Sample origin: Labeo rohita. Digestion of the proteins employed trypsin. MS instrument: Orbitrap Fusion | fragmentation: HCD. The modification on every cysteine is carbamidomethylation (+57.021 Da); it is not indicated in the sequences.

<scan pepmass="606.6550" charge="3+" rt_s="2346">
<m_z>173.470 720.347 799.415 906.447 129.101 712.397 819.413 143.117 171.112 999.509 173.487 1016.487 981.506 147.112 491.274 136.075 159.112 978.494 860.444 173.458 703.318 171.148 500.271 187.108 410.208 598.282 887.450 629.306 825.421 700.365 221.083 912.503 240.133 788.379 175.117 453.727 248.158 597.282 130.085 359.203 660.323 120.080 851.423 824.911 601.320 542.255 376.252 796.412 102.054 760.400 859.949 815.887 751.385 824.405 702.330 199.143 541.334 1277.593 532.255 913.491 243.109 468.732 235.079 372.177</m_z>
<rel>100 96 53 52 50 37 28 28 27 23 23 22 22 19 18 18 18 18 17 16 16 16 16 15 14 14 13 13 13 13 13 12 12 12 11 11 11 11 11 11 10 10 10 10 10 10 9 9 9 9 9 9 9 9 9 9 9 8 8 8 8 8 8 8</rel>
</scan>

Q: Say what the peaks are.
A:
147.112: y1
248.158: y2
376.252: y3
491.274: y4
720.347: y6
819.413: y7
410.208: y7++
906.447: y8
453.727: y8++
1277.593: y11
824.405: y14++
859.949: y15++
171.112: b2
541.334: b5
799.415: b7
912.503: b8
500.271: b9++
129.101: y1-H2O
130.085: y1-NH3
702.330: y6-H2O
703.318: y6-NH3
751.385: y13-NH3++
851.423: y15-NH3++
981.506: b9-H2O
143.117: a2
159.112: internal SV-CO
187.108: internal SV
372.177: internal LEE
102.054: immonium E
824.911: y14++ 13C
860.444: y15++ 13C

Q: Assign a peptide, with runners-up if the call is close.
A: VAEKLEELSVNDDKTK
Certainty: 99%

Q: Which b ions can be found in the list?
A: b2, b5, b7, b8 and b9.